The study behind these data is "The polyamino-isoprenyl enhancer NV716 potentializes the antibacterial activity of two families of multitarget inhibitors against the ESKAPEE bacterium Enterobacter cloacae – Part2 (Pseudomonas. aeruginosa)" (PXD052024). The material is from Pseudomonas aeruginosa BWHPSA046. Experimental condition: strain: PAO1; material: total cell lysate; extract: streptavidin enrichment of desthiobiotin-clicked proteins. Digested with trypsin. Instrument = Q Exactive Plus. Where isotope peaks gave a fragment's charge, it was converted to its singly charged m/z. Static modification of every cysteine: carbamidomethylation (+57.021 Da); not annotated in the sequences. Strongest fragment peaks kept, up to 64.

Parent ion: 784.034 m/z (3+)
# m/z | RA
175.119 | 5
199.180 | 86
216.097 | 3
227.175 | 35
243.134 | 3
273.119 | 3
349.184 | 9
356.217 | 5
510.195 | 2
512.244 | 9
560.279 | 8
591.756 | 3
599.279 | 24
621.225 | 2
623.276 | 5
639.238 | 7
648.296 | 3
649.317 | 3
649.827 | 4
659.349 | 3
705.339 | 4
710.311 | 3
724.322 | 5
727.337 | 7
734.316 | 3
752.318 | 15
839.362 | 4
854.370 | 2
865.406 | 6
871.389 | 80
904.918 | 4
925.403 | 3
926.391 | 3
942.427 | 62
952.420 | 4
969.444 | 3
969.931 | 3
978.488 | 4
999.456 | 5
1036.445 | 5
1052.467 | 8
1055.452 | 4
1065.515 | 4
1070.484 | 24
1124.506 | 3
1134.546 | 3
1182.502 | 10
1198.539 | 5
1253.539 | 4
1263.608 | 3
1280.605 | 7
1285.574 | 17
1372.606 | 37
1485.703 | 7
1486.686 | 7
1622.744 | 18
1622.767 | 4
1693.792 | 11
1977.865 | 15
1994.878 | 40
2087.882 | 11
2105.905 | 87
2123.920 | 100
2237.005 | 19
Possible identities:
- LLEGEDAHLSSQQASGQSYSSR: 0.99
Molecular formula: C96H152N30O39 | Monoisotopic mass: 2349.0833 Da | Share of listed intensity explained: 85% | Cleavages seen: 18 of 21 | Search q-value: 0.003 | Measured neutral mass: 2349.080 Da | Residues whose order the peaks leave open: G4-E5, S15-G16
Peak labels: 175.119 y1 +R, 349.184 y3 +SS, 512.244 y4 +Y, 599.279 y5 +S, 727.337 y6 +Q, 871.389 y8 +SG, 942.427 y9 +A, 1070.484 y10 +Q, 1198.539 y11 +Q, 1285.574 y12 +S, 1372.606 y13 +S, 1485.703 y14 +L, 1622.744 y15 +H, 1693.792 y16 +A, 904.918 y17++ +D, 1994.878 y19 +GE, 2123.920 y20 +E, 2237.005 y21 +L, 227.175 b2 +LL, 356.217 b3 +E, 865.406 b8, 978.488 b9 +L, 1065.515 b10 +S, 1280.605 b12 +SQ, 710.311 y6-NH3, 854.370 y8-NH3, 925.403 y9-NH3, 1052.467 y10-H2O, 1977.865 y19-NH3, 2105.905 y20-H2O, 1134.546 b11-H2O, 199.180 a2, 216.097 int. SQ, 243.134 int. LE, 273.119 int. SGQ